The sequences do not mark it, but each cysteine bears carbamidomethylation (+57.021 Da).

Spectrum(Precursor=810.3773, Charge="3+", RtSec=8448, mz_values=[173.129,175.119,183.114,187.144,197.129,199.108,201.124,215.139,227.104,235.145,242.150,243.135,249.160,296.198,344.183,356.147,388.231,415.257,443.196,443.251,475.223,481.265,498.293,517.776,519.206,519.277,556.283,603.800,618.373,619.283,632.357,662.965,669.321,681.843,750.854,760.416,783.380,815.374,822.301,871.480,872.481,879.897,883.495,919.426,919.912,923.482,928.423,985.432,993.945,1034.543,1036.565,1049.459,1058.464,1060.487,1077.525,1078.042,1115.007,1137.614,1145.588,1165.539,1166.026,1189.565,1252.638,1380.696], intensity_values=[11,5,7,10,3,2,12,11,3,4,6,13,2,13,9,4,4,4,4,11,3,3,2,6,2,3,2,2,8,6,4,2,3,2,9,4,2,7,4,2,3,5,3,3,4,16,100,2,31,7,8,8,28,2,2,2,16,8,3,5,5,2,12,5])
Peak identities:
175.119,y1
618.373,y5
1034.543,y9
517.776,y9^2
603.800,y11^2
669.321,y12^2
750.854,y13^2
815.374,y14^2
879.897,y15^2
928.423,y16^2
993.945,y17^2
1058.464,y18^2
1115.007,y19^2
1165.539,y20^2
201.124,b2
443.251,b4
1189.565,y11-NH3
919.426,y16-H2O^2
919.912,y16-NH3^2
985.432,y17-NH3^2
1049.459,y18-H2O^2
183.114,b2-H2O
296.198,b3-H2O
556.283,b5-H2O
173.129,a2
415.257,a4
187.144,internal-TI-CO
197.129,internal-TI-H2O
199.108,internal-PE-CO
215.139,internal-TI
227.104,internal-PE
243.135,internal-IE
344.183,internal-TIE
356.147,internal-PEE
475.223,internal-TIEM
519.206,internal-PEEY
Proposed sequence: VTIEMPEEYMGDIMGDVTSRR (prob. 99%)
Mods: none; Formula: C101H165N27O36S3; Calculated monoisotopic mass: 2428.1073 Da; Precursor mass error: +1.2 ppm; Explained intensity: 75%; Bonds covered: 13 of 20

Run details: Material from Staphylococcus aureus was analysed. Recorded for this sample: material: cytoplasmic proteins; method: label-free nanoLC-MS/MS. Digested with trypsin.